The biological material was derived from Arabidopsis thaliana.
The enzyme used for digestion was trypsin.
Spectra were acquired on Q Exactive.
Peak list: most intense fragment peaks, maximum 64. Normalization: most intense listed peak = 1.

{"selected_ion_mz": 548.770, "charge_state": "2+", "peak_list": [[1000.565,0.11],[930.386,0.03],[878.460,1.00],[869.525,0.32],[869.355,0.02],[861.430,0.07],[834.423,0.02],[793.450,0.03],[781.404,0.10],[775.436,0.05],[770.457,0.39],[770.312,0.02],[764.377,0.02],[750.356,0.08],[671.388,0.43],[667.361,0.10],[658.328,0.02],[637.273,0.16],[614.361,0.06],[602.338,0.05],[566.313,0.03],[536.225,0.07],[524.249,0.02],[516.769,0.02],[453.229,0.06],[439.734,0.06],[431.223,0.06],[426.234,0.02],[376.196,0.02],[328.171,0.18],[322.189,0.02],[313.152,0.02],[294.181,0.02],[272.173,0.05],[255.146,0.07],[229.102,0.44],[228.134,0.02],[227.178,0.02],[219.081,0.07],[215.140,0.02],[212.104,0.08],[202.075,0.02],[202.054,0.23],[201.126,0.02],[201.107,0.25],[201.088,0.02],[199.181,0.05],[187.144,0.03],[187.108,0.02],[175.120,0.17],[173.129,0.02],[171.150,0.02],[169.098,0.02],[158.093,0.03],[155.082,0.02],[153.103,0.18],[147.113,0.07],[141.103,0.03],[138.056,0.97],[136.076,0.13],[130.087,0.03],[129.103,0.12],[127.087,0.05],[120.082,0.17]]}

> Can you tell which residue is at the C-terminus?
R = arginine.

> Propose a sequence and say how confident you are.
AM[Oxidation]PNTLMFR
Match probability: 99%

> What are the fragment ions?
y1 175.120
y2 322.189
y3 453.229
y4 566.313
y5 667.361
y6 781.404
y7 878.460
y7(2+) 439.734
b2 219.081
y1-NH3 158.093
y6-NH3 764.377
y7-NH3 861.430
y7-NH3(2+) 431.223
b2-CH4SO 155.082
precursor-CH4SO(2+) 516.769
internal PNT 313.152
internal PNTL 426.234
immonium F 120.082